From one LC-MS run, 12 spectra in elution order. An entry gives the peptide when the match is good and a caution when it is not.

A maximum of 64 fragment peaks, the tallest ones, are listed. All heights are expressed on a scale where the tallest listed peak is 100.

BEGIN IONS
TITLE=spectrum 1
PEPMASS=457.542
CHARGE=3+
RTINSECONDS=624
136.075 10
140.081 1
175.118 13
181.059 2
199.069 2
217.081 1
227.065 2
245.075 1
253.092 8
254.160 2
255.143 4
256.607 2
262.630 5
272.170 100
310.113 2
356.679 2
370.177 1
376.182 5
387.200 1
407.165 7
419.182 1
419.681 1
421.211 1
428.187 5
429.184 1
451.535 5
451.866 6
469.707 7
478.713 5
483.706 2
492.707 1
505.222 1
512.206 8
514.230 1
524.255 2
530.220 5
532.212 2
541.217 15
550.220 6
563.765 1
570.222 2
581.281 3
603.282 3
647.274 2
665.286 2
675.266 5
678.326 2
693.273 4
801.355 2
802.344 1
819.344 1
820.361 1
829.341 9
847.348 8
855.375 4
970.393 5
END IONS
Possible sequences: not identified

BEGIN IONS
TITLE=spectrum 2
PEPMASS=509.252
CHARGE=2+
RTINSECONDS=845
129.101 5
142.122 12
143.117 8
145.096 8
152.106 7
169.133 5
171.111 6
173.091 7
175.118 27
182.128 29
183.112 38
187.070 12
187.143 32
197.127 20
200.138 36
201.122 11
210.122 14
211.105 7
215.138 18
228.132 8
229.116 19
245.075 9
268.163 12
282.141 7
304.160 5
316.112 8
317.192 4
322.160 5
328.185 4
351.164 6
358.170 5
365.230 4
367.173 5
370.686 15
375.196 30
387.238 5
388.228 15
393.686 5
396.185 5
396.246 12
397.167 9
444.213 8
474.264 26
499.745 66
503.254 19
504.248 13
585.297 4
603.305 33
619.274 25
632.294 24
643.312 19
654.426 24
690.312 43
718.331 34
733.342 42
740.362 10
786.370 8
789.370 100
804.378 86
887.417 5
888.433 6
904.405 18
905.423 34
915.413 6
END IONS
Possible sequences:
1. LDVADNSGAR: 99%
Theoretical neutral mass: 1016.4887 Da
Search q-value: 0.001
Assignments:
175.118 → y1
504.248 → y5
619.274 → y6
690.312 → y7
789.370 → y8
904.405 → y9
229.116 → b2
328.185 → b3
211.105 → b2-H2O
201.122 → a2

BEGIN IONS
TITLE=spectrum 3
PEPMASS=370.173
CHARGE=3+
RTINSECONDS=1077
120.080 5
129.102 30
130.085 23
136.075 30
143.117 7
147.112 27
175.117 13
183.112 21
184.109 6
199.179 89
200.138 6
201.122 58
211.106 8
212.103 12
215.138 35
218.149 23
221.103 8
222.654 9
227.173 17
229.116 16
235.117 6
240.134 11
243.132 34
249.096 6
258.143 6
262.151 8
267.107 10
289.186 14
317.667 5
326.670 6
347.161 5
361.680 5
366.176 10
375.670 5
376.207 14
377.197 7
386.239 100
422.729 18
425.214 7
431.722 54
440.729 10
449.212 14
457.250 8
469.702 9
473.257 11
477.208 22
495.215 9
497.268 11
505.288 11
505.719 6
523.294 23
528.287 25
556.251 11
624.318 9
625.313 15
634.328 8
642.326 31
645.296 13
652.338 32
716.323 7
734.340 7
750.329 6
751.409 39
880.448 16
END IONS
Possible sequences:
1. VAGMGHMSYR: 90%
Theoretical neutral mass: 1107.4954 Da
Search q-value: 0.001
Assignments:
175.117 → y1
425.214 → y3
556.251 → y4
347.161 → y5++
750.329 → y6
375.670 → y6++
469.702 → y8++
143.117 → a2
200.138 → a3
136.075 → imm Y

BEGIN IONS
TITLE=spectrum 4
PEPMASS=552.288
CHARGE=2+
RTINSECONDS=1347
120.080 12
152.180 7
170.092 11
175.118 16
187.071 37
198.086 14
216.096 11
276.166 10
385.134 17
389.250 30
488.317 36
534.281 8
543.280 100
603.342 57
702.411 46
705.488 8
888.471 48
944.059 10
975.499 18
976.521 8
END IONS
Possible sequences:
1. QSGEVDVLTR: 99%
Theoretical neutral mass: 1102.5619 Da
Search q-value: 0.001
Assignments:
175.118 → y1
276.166 → y2
389.250 → y3
488.317 → y4
603.342 → y5
702.411 → y6
888.471 → y8
975.499 → y9
216.096 → b2
198.086 → b2-H2O
385.134 → b4-NH3
543.280 → precursor-H2O++
187.071 → internal-GE

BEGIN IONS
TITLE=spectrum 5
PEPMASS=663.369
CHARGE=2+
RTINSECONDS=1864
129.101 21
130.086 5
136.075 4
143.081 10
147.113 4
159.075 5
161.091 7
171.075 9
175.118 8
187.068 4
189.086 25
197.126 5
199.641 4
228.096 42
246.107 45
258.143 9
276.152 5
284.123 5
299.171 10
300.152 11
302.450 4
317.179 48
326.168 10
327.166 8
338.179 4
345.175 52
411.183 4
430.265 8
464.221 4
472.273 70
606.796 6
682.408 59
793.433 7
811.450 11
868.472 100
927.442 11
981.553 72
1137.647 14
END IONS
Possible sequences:
1. STGVIGEPLPVEK: 99%
Theoretical neutral mass: 1324.7238 Da
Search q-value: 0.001
Assignments:
147.113 → y1
276.152 → y2
472.273 → y4
682.408 → y6
811.450 → y7
868.472 → y8
981.553 → y9
1137.647 → y11
189.086 → b2
246.107 → b3
345.175 → b4
129.101 → y1-H2O
130.086 → y1-NH3
258.143 → y2-H2O
793.433 → y7-H2O
171.075 → b2-H2O
228.096 → b3-H2O
327.166 → b4-H2O
161.091 → a2
317.179 → a4
159.075 → internal-TG
197.126 → internal-PV
284.123 → internal-GEP
300.152 → internal-IGE
326.168 → internal-PVE

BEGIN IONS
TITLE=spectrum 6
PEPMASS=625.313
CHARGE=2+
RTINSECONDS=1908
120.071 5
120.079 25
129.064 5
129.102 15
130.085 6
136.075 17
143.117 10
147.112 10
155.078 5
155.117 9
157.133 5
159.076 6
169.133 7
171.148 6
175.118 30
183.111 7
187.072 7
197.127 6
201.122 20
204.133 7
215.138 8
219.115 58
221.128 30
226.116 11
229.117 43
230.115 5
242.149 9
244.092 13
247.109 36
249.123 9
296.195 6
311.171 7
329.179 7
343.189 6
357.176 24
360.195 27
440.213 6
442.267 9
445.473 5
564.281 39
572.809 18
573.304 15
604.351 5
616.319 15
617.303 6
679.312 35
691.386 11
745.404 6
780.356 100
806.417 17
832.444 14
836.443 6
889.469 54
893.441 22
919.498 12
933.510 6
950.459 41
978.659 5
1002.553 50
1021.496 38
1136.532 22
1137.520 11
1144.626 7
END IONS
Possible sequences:
1. LDAGLTN[Deamidated]GFGGAR: 99%
Theoretical neutral mass: 1248.6099 Da
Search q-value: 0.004
From protein: Bromodomain-containing protein 1 (BRD1, O95696)
Assignments:
175.118 → y1
360.195 → y4
564.281 → y6
679.312 → y7
780.356 → y8
893.441 → y9
950.459 → y10
1021.496 → y11
1136.532 → y12
229.117 → b2
357.176 → b4
201.122 → a2
329.179 → a4
129.064 → internal-AG
159.076 → internal-DA-CO
187.072 → internal-DA
197.127 → internal-LT-H2O
215.138 → internal-LT
242.149 → internal-AGL
244.092 → internal-DAG
120.079 → imm F

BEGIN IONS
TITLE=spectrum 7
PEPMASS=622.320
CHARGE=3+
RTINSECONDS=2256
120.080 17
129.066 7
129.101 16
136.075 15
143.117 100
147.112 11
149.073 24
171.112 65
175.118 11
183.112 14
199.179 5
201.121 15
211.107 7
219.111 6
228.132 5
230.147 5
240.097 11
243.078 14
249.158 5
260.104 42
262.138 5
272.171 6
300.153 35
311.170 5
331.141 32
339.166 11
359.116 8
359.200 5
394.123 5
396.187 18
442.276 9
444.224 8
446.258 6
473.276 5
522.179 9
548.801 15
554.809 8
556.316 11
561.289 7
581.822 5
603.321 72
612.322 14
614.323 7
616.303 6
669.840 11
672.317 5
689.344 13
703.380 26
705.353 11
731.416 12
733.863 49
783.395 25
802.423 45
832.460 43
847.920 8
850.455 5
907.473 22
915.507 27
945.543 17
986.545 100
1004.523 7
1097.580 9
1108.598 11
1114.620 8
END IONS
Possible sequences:
1. GLEVGADDYITKPFSPR: 99%
Theoretical neutral mass: 1863.9367 Da
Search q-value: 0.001
Assignments:
175.118 → y1
272.171 → y2
359.200 → y3
603.321 → y5
731.416 → y6
832.460 → y7
945.543 → y8
473.276 → y8++
1108.598 → y9
554.809 → y9++
612.322 → y10++
669.840 → y11++
705.353 → y12++
733.863 → y13++
783.395 → y14++
847.920 → y15++
171.112 → b2
300.153 → b3
143.117 → a2
616.303 → precursor-H2O+++
129.066 → internal-GA
228.132 → internal-VGA
230.147 → internal-TK
359.116 → internal-GADD
394.123 → internal-DDY
120.080 → imm F
136.075 → imm Y

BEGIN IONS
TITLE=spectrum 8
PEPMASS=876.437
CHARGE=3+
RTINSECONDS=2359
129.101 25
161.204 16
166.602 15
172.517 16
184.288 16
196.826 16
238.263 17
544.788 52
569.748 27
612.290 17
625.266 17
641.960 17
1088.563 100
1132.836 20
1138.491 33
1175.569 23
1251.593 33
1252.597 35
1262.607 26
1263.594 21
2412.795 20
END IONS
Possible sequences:
1. FEQHPEPSWLISSPGTGGTTATLGR via the M+1 peak: 60%
2. something else: 40%
Assignments:
1088.563 → y12
544.788 → y12++
1175.569 → y23++
1138.491 → b9
569.748 → b9++
1251.593 → b10
1252.597 → b10 M+1

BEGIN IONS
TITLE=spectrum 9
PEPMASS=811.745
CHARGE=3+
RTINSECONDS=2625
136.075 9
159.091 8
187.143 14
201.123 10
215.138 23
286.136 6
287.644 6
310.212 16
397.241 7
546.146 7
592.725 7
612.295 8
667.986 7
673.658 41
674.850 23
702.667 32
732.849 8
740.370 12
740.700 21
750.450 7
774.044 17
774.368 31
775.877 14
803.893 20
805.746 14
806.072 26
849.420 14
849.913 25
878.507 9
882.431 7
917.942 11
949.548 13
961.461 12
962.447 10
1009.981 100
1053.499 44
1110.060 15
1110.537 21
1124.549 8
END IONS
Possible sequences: unassigned

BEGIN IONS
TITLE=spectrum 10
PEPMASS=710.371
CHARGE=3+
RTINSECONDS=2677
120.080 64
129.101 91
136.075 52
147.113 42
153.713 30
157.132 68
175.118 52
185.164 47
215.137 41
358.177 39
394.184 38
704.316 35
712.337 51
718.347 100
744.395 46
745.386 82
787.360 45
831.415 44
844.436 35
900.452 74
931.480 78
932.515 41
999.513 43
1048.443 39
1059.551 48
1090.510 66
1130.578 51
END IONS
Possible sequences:
1. KPELDGM[Oxidation]LVAQSVAQ[Deamidated]QLER: 50%
2. KPELDGM[Oxidation]LVAQSVAQQ[Deamidated]LER: 45%
Assignments, taking the likeliest candidate:
175.118 → y1
745.386 → y6
844.436 → y7
931.480 → y8
1059.551 → y9
1130.578 → y10
831.415 → y15++
787.360 → b7
394.184 → b7++
900.452 → b8
999.513 → b9

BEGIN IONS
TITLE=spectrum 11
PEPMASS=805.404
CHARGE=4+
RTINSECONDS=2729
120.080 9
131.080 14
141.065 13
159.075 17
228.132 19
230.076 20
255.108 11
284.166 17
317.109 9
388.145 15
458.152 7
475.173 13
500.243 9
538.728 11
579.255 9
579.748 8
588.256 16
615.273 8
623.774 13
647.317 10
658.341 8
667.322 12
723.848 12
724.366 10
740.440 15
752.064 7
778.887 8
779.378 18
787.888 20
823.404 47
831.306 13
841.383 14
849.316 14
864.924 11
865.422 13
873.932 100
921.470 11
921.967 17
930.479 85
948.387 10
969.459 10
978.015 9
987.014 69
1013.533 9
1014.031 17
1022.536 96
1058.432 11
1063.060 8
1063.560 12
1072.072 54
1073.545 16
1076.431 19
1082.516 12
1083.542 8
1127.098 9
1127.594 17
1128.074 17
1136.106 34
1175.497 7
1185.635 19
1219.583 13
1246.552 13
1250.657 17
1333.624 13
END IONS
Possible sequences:
1. GTNDSGSSE[Methyl]VQVALLTAQINHLQGHFSEHK: 80%
2. something else: 20%
Assignments:
284.166 → y2
500.243 → y4
647.317 → y5
841.383 → y7
969.459 → y8
1082.516 → y9
1219.583 → y10
1333.624 → y11
667.322 → y11++
723.848 → y12++
787.888 → y13++
823.404 → y14++
873.932 → y15++
930.479 → y16++
987.014 → y17++
658.341 → y17+++
1022.536 → y18++
1072.072 → y19++
1136.106 → y20++
1185.635 → y21++
159.075 → b2
388.145 → b4
475.173 → b5
849.316 → b9
948.387 → b10
1076.431 → b11
1175.497 → b12
1246.552 → b13
778.887 → y13-H2O++
779.378 → y13-NH3++
864.924 → y15-H2O++
865.422 → y15-NH3++
921.470 → y16-H2O++
921.967 → y16-NH3++
978.015 → y17-H2O++
1013.533 → y18-H2O++
1014.031 → y18-NH3++
1063.060 → y19-H2O++
1063.560 → y19-NH3++
1127.098 → y20-H2O++
1127.594 → y20-NH3++
141.065 → b2-H2O
255.108 → b3-H2O
458.152 → b5-NH3
831.306 → b9-H2O
1058.432 → b11-H2O
131.080 → a2
228.132 → internal-VQ
230.076 → internal-ND
317.109 → internal-NDS
120.080 → imm F

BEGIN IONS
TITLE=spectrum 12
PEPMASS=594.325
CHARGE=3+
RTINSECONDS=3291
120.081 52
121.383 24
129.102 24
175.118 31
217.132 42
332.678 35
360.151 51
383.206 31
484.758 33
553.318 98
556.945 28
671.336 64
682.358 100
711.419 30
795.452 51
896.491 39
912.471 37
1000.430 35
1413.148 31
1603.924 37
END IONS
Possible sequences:
1. PFDPTLLTTLEGLAHR: 90%
Theoretical neutral mass: 1779.9519 Da
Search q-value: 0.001
Assignments:
175.118 → y1
383.206 → y3
553.318 → y5
682.358 → y6
795.452 → y7
896.491 → y8
360.151 → b3
671.336 → b6
332.678 → y6-H2O++
217.132 → a2
120.081 → imm F

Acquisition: Peptides were generated by digestion with trypsin. Instrument used: Orbitrap Exploris 480. Fragmentation used: HCD.